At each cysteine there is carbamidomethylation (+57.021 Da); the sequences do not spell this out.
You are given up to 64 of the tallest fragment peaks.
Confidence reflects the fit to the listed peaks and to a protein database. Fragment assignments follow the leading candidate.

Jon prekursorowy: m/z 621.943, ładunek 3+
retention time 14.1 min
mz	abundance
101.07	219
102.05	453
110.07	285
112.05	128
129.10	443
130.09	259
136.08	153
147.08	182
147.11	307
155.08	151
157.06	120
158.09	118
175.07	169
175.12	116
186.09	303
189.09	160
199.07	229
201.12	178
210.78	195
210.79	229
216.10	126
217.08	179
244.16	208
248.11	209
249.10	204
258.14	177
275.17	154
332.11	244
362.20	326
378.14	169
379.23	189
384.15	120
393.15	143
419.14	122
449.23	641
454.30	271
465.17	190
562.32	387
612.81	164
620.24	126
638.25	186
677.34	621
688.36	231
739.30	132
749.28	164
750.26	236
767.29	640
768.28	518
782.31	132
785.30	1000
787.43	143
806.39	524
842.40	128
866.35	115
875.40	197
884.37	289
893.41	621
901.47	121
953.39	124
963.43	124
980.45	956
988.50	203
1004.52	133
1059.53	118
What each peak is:
- y1, 147.11
- y2, 275.17
- y3, 362.20
- y4, 449.23
- y5, 562.32
- y6, 677.34
- y7, 806.39
- y8, 893.41
- y9, 980.45
- b7, 785.30
- b7++, 393.15
- b8, 884.37
- y1-H2O, 129.10
- y1-NH3, 130.09
- y2-NH3, 258.14
- y8-H2O, 875.40
- b2-H2O, 248.11
- b2-NH3, 249.10
- b3-NH3, 378.14
- b4-NH3, 465.17
- b6-H2O, 638.25
- b7-H2O, 767.29
- b7-NH3, 768.28
- b7-H2O++, 384.15
- b8-H2O, 866.35
- b9-H2O, 953.39
- a1, 101.07
- int SS-CO, 147.08
- int SS-H2O, 157.06
- int SS, 175.07
- int ES-CO, 189.09
- int ES-H2O, 199.07
- int IS, 201.12
- int SQ, 216.10
- int ES, 217.08
- int SED, 332.11
- int SSED, 419.14
- immonium E, 102.05
- immonium H, 110.07
Best match: QHESSSEVSSEDISSQK
Estimated probability: 0.99
PTMs: none; Formula: C73H118N22O35; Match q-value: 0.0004; Source protein: Optineurin-like isoform X1 (LOC116301237, A0A6P8IH05); Position in protein: 221-237; Order not shown by the fragments: Q1-E7

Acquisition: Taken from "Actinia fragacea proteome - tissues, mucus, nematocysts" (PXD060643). Sampled organism(s): Actinia fragacea. SDT lysis with sonication (tissues homogenised), FASP with trypsin digestion, C18 desalting; nano-LC-MS/MS on PepMap C18 column, Q Exactive HF, positive mode, data-dependent top-15 acquisition. Sample conditions: extract: SDT buffer protein extract, trypsin digest. enzyme=trypsin. Spectra were recorded on Q Exactive HF using HCD fragmentation.